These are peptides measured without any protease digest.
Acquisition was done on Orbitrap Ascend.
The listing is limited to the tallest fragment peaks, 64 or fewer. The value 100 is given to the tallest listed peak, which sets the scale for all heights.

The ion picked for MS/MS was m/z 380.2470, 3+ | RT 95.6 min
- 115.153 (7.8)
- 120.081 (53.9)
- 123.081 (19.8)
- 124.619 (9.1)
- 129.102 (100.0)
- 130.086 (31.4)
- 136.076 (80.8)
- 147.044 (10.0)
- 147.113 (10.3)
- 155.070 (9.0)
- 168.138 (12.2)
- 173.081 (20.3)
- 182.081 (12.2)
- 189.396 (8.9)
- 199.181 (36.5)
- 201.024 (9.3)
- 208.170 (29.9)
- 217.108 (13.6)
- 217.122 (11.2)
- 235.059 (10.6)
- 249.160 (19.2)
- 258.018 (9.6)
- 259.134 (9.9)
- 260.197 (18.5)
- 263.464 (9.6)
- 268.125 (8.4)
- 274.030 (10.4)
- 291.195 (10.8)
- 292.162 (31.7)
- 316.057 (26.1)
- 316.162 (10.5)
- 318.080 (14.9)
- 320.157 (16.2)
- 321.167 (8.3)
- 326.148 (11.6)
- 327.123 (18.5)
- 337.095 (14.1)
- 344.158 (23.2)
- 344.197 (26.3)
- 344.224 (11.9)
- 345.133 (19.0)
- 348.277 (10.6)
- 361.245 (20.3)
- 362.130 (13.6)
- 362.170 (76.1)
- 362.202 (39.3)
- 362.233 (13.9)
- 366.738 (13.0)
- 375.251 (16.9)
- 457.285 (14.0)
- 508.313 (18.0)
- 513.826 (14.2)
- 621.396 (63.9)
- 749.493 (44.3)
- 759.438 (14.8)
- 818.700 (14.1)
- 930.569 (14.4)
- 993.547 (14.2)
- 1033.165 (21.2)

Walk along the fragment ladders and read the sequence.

Precursor neutral mass is 1137.719 Da (m/z 380.2470, charge state 3+).

y series (read from the C-terminus; start 19.018, water plus a proton):
y1 147.113: +128.095 = K
y2 260.197: +113.084 = L/I
y3 361.245: +101.048 = T
y4 508.313: +147.068 = F
y5 621.396: +113.083 = L/I
y6 749.493: +128.097 = K
MH+ - last y ion: 389.23 = a stretch of undetermined residues

These singly charged ions give only part of the sequence: [389.23]KLFTLK. Mass does not tell L from I, so L stands for either.

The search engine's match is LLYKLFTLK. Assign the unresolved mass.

389.23: LLY, 389.231 by calculation
Peptide mass: 1137.716 Da (calculated).

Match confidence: very strong
Fragment matches: 120.081 -> imm(F), 129.102 -> y1-H2O, 130.086 -> y1-NH3, 136.076 -> imm(Y), 147.113 -> y1, 199.181 -> a2, 260.197 -> y2, 361.245 -> y3, 366.738 -> y6-NH3 2+, 375.251 -> y6 2+, 508.313 -> y4, 621.396 -> y5, 749.493 -> y6